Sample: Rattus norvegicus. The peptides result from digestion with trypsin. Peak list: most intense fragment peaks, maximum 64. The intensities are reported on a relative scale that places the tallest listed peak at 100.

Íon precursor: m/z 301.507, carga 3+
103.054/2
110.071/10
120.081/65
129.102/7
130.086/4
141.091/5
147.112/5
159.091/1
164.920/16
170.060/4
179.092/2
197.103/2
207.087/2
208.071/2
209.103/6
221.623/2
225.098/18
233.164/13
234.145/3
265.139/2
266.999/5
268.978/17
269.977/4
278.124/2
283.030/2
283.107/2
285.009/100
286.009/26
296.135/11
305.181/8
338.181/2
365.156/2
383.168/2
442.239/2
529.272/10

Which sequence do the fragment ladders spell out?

The precursor, m/z 301.507 with charge state 3+, has neutral mass 901.499 Da.

y series (read from the C-terminus; start 19.018, water plus a proton):
y1 147.112: +128.094 = K
y2 234.145: +87.033 = S
y3 305.181: +71.036 = A
y4 442.239: +137.058 = H
y5 529.272: +87.033 = S
What remains between the final y ion and the whole peptide (MH+)? 373.23 = a gap of unknown composition

Putting the steps together: {373.23}SHASK. This is not a full sequence.

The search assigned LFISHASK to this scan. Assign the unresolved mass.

373.23 = LFI (calculated 373.237)
The whole peptide comes to 901.502 Da, against 901.499 measured.

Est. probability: 0.99
Explained peaks:
y1 147.11
y2 234.15
y3 305.18
y4 442.24
y4++ 221.62
y5 529.27
y5++ 265.14
y1-H2O 129.10
y1-NH3 130.09
a2 233.16
SHA-H2O internal 278.12
SHA internal 296.14
ISH internal 338.18
SHAS internal 383.17
Imm-H 110.07
Imm-F 120.08